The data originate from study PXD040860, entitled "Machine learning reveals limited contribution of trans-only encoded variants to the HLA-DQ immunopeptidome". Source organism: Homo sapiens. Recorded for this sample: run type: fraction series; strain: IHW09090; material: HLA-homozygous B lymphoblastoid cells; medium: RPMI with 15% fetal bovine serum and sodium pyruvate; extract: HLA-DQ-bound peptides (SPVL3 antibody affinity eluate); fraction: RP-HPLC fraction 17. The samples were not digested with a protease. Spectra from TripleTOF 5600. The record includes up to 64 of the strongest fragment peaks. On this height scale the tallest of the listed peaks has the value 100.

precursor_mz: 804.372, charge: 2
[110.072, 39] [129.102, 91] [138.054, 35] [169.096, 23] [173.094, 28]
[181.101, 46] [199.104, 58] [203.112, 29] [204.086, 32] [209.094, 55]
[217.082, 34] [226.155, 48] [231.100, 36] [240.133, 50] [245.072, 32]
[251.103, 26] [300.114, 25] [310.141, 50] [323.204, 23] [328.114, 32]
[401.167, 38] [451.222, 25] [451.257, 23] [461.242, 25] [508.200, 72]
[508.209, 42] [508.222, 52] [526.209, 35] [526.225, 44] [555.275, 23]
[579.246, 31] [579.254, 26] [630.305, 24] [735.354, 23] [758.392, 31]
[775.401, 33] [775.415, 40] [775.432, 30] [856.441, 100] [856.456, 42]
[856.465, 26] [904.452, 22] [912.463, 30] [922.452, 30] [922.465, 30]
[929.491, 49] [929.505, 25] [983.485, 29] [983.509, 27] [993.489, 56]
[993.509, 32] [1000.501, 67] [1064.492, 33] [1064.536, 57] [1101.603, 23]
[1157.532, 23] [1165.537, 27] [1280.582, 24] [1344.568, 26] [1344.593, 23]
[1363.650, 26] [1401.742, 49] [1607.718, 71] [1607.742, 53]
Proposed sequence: EPTDTAAM(ox)ARTSNLN (high, 90%)
PTMs: oxidation on M8
Elemental formula: C63H106N20O27S
Monoisotopic mass: 1606.7257 Da
Share of listed intensity explained: 25%
Bonds covered: 5 of 14
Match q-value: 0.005
Order taken from the database: E1-T3, D4-T5, A9-N15
Ion assignments: 199.104: a2 | 209.094: b2-H2O | 310.141: b3-H2O | 526.209: b5-H2O | 758.392: y7-NH3 | 775.401: y7 | 904.452: y8-H2O | 922.452: y8 | 929.491: y9-CH4SO | 993.489: y9 | 1064.536: y10 | 1280.582: y12 | 1344.593: b13-H2O | 1363.650: y13-H2O | 1607.742: precursor